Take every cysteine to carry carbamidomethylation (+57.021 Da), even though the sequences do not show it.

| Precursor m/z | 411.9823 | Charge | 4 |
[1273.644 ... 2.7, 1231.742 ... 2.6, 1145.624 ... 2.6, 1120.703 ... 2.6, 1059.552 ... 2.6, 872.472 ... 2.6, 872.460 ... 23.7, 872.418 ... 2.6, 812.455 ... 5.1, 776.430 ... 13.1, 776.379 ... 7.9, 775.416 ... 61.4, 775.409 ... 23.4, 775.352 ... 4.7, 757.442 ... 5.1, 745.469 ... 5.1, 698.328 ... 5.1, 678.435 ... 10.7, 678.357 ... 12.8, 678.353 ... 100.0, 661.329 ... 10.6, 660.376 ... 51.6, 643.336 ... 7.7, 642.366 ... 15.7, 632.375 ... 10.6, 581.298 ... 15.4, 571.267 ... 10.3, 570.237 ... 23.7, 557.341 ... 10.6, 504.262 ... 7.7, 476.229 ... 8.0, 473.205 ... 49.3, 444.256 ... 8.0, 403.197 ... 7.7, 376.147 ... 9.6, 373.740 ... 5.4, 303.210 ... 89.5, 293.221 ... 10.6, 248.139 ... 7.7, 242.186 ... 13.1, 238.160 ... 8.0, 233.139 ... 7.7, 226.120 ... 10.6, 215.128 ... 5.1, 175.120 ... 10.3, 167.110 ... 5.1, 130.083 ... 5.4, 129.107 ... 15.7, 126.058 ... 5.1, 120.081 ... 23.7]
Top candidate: LKVFDGIPPPYDKR 0.99
Modifications: none | Error: -2.1 ppm | Explained intensity: 48% | Backbone bonds with an ion: 8 of 13 | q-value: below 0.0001
Ions assigned: 175.120 y1, 303.210 y2, 581.298 y4, 678.357 y5, 775.409 y6, 872.460 y7, 242.186 b2, 660.376 b6, 661.329 y5-NH3, 642.366 b6-H2O, 643.336 b6-NH3, 632.375 a6, 376.147 internal-PYD, 473.205 internal-PPYD, 120.081 immonium F

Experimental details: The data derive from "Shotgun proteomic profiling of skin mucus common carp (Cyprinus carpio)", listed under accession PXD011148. Origin (species): Cyprinus carpio. Sample details: material: skin mucus; treatment: Ichthyophthirius multifiliis exposure by cohabitation; time: 1 day post-exposure; group: exposed 1 day. enzyme=trypsin. The experiment used TripleTOF 5600 as its mass spectrometer.